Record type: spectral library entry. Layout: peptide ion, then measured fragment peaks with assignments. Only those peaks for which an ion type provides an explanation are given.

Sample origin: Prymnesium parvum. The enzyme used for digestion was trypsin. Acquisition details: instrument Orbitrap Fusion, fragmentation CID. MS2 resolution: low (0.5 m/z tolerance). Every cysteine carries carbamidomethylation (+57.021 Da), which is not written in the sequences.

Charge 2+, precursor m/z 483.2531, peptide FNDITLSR
<175.18, 3> y(1); <245.08, 12> b(2)-NH3; <262.14, 54> y(2) or b(2); <359.09, 6> b(3)-H2O; <375.29, 25> y(3); <377.16, 47> b(3)
<462.27, 26> a(4); <473.23, 12> b(4)-NH3; <474.27, 75> prec-H2O 2+; <476.32, 100> y(4); <490.15, 9> b(4); <573.25, 3> b(5)-H2O
<574.23, 4> b(5)-NH3; <589.37, 33> y(5); <591.23, 6> b(5); <704.44, 100> y(6); <791.53, 3> b(7); <818.42, 10> y(7)
Certainty: 0.99

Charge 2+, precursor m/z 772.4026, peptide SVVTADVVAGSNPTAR
<440.24, 8> b(5)-H2O; <444.33, 55> y(4); <558.31, 40> y(5); <645.39, 26> y(6); <672.28, 16> b(7); <702.39, 100> y(7)
<763.41, 51> prec-H2O 2+; <824.55, 26> b(9)-H2O; <842.49, 47> b(9); <872.56, 40> y(9); <881.57, 12> b(10)-H2O; <899.52, 11> b(10)
<968.54, 16> b(11)-H2O; <986.54, 23> b(11); <1082.53, 14> b(12)-H2O; <1086.63, 9> y(11); <1100.54, 19> b(12); <1258.60, 8> y(13)
<1369.60, 7> b(15)
Certainty: 0.99